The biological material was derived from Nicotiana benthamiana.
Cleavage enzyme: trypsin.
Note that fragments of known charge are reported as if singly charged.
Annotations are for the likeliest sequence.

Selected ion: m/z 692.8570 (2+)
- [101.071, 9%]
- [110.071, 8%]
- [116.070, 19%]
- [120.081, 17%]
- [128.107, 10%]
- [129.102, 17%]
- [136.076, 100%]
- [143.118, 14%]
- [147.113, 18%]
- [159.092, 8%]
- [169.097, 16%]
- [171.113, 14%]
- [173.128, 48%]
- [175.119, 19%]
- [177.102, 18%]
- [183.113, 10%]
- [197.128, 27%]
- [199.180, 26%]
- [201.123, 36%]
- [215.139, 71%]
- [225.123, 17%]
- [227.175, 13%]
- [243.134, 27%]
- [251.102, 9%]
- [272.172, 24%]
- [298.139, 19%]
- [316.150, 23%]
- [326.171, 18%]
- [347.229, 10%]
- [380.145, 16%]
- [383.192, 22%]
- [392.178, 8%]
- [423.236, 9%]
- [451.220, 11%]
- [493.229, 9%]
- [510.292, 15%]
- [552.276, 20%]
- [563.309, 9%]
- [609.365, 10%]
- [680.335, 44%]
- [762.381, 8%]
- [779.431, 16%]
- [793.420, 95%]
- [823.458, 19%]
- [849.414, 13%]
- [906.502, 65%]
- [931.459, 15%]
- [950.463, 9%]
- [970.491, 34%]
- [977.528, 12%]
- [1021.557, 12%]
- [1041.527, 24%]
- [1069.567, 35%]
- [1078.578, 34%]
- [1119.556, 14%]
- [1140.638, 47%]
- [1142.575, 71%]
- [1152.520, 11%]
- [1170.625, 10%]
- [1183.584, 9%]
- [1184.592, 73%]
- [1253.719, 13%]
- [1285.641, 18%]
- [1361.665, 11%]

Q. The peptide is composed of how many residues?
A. 11 amino acid residues.

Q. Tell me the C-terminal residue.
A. Arginine (R)

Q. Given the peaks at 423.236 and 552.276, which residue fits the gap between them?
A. gap=129.040; residue=glutamate (E); residue mass=129.043

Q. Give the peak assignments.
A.
mz,ion
136.076,immonium Y
793.420,y6
1184.592,y9
906.502,y7
173.128,a2
680.335,y5
201.123,b2
1069.567,y8
199.180,internal LL-CO
316.150,b3
552.276,y4
175.119,y1
298.139,b3-H2O
1285.641,y10
120.081,immonium F
380.145,internal TDY
227.175,internal LL
183.113,b2-H2O
423.236,y3
101.071,immonium Q
493.229,internal TDYL
392.178,internal DYL

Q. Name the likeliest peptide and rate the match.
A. VTDYLLQETFR (prob. 0.99)